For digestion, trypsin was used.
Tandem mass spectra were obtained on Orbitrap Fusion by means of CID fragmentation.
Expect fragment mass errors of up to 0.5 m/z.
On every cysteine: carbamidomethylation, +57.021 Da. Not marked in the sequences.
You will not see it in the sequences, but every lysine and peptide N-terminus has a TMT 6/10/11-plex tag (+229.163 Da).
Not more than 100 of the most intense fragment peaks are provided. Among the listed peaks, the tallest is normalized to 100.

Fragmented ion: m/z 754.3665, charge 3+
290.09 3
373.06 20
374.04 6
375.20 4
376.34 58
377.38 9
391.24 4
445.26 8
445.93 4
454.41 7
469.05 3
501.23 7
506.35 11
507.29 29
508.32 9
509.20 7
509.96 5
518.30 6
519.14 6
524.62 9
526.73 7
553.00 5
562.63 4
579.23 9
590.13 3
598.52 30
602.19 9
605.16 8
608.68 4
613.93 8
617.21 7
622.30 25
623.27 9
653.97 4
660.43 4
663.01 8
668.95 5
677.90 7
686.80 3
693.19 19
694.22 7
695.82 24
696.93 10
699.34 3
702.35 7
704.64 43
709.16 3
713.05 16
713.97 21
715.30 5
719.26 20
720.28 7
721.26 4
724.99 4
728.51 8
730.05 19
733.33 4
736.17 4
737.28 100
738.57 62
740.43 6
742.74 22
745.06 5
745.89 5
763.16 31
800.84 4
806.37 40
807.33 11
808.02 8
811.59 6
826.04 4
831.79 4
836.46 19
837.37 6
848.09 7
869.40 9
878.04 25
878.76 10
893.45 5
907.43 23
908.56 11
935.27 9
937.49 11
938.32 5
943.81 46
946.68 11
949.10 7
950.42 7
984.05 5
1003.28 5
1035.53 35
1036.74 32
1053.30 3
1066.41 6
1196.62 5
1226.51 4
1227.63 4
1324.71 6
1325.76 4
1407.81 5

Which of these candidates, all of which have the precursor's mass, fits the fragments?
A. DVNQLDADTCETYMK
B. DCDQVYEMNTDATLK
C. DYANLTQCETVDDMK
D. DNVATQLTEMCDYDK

C, namely DYANLTQCETVDDMK.

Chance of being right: 0.99
Peak labels:
737.28,y4
376.34,y1
943.81,b14(2+)
704.64,b10-H2O(2+)
806.37,b5
1035.53,b7
763.16,b11(2+)
598.52,b8(2+)
507.29,y2
622.30,y3
878.04,b13(2+)
907.43,b6
719.26,y10-H2O(2+) or y4-H2O
836.46,y5
693.19,b4
937.49,y6
908.56,b6 isotope
807.33,b5 isotope
623.27,y3 isotope
377.38,y1 isotope
579.23,b3
613.93,y8(2+)
663.01,b9(2+)
728.51,y10(2+)
677.90,y9(2+)
694.22,b4 isotope
837.37,y5 isotope
1324.71,b9
1066.41,y7
518.30,b7(2+)
938.32,y6 isotope
1325.76,b9 isotope
1226.51,y8